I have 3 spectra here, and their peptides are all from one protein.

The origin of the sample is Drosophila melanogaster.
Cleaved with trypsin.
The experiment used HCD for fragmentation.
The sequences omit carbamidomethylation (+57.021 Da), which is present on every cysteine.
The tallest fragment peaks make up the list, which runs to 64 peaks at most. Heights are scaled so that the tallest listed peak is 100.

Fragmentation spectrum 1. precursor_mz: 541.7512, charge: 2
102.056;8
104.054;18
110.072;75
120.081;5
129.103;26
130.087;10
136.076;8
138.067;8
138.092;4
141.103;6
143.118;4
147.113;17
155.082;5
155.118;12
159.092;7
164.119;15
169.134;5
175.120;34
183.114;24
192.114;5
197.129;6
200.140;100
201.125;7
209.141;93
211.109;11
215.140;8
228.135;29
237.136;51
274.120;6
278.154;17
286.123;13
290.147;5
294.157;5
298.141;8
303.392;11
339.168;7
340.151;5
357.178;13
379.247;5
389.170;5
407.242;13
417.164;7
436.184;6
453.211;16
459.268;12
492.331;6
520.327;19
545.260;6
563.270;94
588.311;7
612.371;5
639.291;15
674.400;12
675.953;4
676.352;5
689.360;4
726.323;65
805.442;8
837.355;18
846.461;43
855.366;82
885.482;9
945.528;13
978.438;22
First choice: NLESWYDR
How sure: secure, 99%
Interpreted peaks: 102.056 imm. E | 136.076 imm. Y | 159.092 imm. W | 175.120 y1 | 200.140 a2 | 211.109 b2-NH3 | 228.135 b2 | 290.147 y2 | 339.168 b3-H2O | 340.151 b3-NH3 | 357.178 b3 | 436.184 y3-NH3 | 453.211 y3 | 639.291 y4 | 726.323 y5 | 837.355 y6-H2O | 855.366 y6
Probably mixed in: HVGLIPGMMK (2+), giving 147.113 y1 | 237.136 b2 | 278.154 y2 | 294.157 b3 | 407.242 b4 | 520.327 b5 | 563.270 y5 | 674.400 b7 | 676.352 y6 | 805.442 b8 | 846.461 y8 | 945.528 y9

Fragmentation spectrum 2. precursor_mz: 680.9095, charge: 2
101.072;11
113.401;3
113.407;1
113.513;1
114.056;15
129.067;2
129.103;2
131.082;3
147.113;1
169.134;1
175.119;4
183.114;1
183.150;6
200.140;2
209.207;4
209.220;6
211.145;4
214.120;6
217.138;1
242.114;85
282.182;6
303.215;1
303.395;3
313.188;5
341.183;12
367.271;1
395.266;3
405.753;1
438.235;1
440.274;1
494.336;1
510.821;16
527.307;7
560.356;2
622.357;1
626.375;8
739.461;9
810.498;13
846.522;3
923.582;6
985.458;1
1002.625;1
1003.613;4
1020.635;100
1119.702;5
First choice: (ac)-AQVPLAIVSHKR
How sure: secure, 99%
Interpreted peaks: 101.072 imm. Q | 114.056 b1 | 175.119 y1 | 183.150 int PL-CO | 211.145 int PL | 214.120 a2 | 242.114 b2 | 282.182 int PLA | 303.215 y2 | 313.188 a3 | 341.183 b3 | 395.266 int PLAI | 405.753 y7^2 | 438.235 b4 | 440.274 y3 | 494.336 int PLAIV | 510.821 y9^2 | 527.307 y4 | 560.356 y10^2 | 622.357 b6 | 626.375 y5 | 739.461 y6 | 810.498 y7 | 923.582 y8 | 1002.625 y9-H2O | 1003.613 y9-NH3 | 1020.635 y9 | 1119.702 y10

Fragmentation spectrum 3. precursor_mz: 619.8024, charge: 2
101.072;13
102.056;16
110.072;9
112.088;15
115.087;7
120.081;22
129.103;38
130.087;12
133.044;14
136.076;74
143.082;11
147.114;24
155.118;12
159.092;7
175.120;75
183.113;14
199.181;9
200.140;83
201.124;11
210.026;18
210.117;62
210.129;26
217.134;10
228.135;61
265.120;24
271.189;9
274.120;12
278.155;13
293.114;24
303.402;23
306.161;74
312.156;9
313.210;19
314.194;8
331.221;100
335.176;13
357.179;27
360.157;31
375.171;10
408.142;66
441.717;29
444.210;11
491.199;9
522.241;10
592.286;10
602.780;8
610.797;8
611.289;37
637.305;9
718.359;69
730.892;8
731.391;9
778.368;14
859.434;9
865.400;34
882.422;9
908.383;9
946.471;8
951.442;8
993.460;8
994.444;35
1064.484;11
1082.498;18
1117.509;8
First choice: NLESWYDRR
How sure: secure, 99%
Interpreted peaks: 102.056 imm. E | 112.088 imm. R-NH3 | 136.076 imm. Y | 159.092 imm. W | 175.120 y1 | 200.140 a2 | 228.135 b2 | 274.120 int SW | 313.210 y2-H2O | 314.194 y2-NH3 | 331.221 y2 | 357.179 b3 | 441.717 y6^2 | 444.210 b4 | 592.286 y4-NH3 | 610.797 precursor-H2O^2 | 611.289 precursor-NH3^2 | 778.368 y5-NH3 | 865.400 y6-NH3 | 882.422 y6 | 908.383 b7 | 993.460 y7-H2O | 994.444 y7-NH3 | 1064.484 b8

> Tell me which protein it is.
NADH dehydrogenase [ubiquinone] 1 beta subcomplex subunit 9 (ND-B22, Q9VJZ4).

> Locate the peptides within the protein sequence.
AQVPLAIVSHKR (2-13), NLESWYDR (25-32), NLESWYDRR (25-33).

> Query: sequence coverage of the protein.
15% of the sequence (21 out of 144 residues).